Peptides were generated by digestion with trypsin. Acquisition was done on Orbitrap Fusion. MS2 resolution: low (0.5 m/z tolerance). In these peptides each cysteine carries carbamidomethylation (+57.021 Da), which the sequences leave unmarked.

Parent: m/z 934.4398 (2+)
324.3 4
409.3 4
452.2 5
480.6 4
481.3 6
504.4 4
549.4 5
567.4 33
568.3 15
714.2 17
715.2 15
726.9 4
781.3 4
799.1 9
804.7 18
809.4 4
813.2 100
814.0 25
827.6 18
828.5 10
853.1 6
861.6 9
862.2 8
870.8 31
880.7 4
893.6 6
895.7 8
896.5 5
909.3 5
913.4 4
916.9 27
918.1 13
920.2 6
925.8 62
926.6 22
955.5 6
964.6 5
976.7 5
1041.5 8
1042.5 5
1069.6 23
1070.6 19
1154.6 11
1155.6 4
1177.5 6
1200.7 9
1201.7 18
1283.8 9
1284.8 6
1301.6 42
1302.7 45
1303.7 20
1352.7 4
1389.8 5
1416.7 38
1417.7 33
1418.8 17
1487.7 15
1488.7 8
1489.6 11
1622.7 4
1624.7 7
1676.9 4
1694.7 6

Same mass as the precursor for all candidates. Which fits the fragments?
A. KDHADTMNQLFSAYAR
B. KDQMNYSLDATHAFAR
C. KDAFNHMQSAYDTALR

KDHADTMNQLFSAYAR (A). Count the b and y ions that match: 20 for A, 4 for B and 6 for C.

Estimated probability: 99%
Peaks accounted for: 813.2 [y14++] | 925.8 [precursor-H2O++] | 1301.6 [y11] | 1416.7 [y12] | 1417.7 [y12 isotope] | 567.4 [y5 or b5] | 870.8 [y15++] | 1069.6 [y9] | 1070.6 [y9 isotope] | 827.6 [y7] | 714.2 [y6] | 1487.7 [y13] | 1154.6 [b10] | 828.5 [y7 isotope] | 1200.7 [y10] | 1283.8 [b11-H2O or y11-H2O] | 799.1 [b7] | 861.6 [y15-H2O++] | 1488.7 [y13 isotope] | 1041.5 [b9] | 1624.7 [y14] | 955.5 [y8] | 1042.5 [b9 isotope] | 452.2 [b4] | 409.3 [y3] | 1676.9 [b15-NH3] | 781.3 [b7-H2O] | 1155.6 [b10 isotope] | 809.4 [y7-H2O] | 1622.7 [b14] | 913.4 [b8]